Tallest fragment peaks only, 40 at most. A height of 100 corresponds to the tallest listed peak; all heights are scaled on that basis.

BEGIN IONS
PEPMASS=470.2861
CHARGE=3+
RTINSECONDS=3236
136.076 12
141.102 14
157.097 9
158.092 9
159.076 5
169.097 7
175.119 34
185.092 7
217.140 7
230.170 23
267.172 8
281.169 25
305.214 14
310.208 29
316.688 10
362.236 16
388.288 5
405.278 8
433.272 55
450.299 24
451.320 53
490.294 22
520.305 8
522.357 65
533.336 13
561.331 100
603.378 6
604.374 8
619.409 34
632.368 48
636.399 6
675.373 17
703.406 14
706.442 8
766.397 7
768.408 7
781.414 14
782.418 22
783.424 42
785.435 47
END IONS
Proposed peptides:
  [+304.2071]-GAQAASPAK[+304.2071] (confidence 99%)
PTMs: a TMTpro tag on the N-terminus and a TMTpro tag on K9
Elemental formula: C49[13C]14H107N13[15N]4O18
Calculated monoisotopic mass: 1407.8331 Da
Bonds covered: 8 of 8
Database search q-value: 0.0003
Protein match: Tyrosine-protein phosphatase non-receptor type 1 (PTPN1, P18031)
Position in protein: 381-389
Organism: Homo sapiens
Observed mass: 1407.836 Da
Residues the ladder does not order: none
Assigned peaks:
- int PA-CO, 141.102
- int SP-CO, 157.097
- int AS, 159.076
- int PA, 169.097
- int SP, 185.092
- tag ion, 305.214
- y3(2+), 310.208
- b1, 362.236
- a2, 405.278
- b2, 433.272
- y1, 451.320
- y2, 522.357
- a3, 533.336
- b3, 561.331
- a4, 604.374
- y3, 619.409
- b4, 632.368
- b5, 703.406
- y4, 706.442

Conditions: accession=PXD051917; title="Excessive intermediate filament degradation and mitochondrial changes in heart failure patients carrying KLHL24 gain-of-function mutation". Source species: Homo sapiens. The digestion used trypsin. Instrument used: Orbitrap Exploris 480. Fragmentation used: HCD.